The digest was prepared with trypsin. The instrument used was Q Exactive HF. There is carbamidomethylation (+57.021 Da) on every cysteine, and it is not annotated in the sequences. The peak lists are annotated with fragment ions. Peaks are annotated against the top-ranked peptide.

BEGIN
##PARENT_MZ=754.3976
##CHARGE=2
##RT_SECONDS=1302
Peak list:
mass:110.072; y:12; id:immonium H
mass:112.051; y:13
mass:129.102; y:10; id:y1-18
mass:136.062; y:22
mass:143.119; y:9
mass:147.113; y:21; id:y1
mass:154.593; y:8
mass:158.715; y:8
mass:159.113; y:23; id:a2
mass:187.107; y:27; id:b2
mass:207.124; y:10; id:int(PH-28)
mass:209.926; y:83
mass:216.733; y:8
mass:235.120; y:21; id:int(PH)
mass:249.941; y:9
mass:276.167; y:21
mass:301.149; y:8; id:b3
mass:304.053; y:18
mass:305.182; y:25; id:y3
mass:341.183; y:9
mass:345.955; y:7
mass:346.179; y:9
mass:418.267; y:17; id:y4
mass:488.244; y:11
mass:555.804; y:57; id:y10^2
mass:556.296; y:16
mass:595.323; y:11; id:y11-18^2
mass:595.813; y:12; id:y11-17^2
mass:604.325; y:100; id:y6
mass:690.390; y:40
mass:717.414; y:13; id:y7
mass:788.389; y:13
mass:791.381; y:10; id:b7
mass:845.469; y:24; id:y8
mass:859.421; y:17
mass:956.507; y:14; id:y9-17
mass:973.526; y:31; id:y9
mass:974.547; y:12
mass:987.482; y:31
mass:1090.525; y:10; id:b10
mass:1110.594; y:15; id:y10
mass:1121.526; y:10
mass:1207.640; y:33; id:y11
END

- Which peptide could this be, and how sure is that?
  {"SVNPHQQLGELGTK": "99%"}

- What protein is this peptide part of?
  Transmembrane protein (TGME49_313640, A0A125YXY5), residues 171 to 184.

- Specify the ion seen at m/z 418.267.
  The peak at m/z 418.267 is assigned to y4, which represents the last 4 residues (LGTK), charge 1+.

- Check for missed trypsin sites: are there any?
  Zero missed sites.